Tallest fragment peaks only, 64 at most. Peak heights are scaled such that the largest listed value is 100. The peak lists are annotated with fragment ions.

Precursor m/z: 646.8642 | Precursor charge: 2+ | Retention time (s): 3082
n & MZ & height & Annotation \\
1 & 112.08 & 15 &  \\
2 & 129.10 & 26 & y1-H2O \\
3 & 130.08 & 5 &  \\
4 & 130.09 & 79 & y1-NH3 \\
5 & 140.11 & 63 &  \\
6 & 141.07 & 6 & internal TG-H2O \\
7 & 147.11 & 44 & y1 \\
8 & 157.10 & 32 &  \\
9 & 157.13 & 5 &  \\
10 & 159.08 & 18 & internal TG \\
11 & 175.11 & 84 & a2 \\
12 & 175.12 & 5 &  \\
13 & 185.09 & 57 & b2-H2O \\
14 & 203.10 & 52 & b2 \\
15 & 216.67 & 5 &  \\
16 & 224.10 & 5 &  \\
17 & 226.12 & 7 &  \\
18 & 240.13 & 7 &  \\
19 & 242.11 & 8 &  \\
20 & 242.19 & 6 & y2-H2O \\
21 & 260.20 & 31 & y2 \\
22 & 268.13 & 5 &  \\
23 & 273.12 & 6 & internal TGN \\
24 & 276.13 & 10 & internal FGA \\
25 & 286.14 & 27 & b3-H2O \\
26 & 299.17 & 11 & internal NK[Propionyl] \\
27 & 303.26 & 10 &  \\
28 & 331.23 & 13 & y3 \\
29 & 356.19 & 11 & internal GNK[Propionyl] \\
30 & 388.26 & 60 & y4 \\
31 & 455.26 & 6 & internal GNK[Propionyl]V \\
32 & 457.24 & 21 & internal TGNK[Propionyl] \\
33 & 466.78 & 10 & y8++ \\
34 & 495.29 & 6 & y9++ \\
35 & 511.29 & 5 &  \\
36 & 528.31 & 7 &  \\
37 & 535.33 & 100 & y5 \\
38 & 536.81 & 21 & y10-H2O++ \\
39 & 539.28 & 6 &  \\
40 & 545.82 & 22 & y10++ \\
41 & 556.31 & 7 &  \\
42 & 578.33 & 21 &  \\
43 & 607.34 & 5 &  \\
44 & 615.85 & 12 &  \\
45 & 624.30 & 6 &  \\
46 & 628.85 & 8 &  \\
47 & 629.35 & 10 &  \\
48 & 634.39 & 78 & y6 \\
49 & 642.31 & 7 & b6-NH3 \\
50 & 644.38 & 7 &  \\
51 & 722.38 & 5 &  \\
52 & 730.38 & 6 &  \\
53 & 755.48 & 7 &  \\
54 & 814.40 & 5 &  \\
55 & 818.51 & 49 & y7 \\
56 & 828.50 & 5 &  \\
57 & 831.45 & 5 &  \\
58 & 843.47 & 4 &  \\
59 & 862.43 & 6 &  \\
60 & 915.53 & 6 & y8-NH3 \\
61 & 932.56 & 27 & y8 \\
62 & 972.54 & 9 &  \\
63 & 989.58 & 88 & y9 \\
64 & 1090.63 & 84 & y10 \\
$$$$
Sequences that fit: {"TTTGNK[Propionyl]VFGALK": "probable, 90%"}
Mods: propionylation on K6 | Molecular formula: C58H97N15O18 | Calculated mass: 1291.7136 Da | Mass error: +0.2 ppm | Share of listed intensity explained: 77% | Cleavages seen: 10 of 11 | From protein: Large ribosomal subunit protein uL18 (RPL5, P46777) | Location: 153-164 | Order not shown by the fragments: none

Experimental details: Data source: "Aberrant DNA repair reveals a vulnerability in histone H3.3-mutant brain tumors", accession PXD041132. Source species: Homo sapiens. Conditions of this sample: strain: U2OS; material: cells (histone gel bands from total extract). enzyme=trypsin. Instrument used: Q Exactive HF. Fragmentation used: HCD.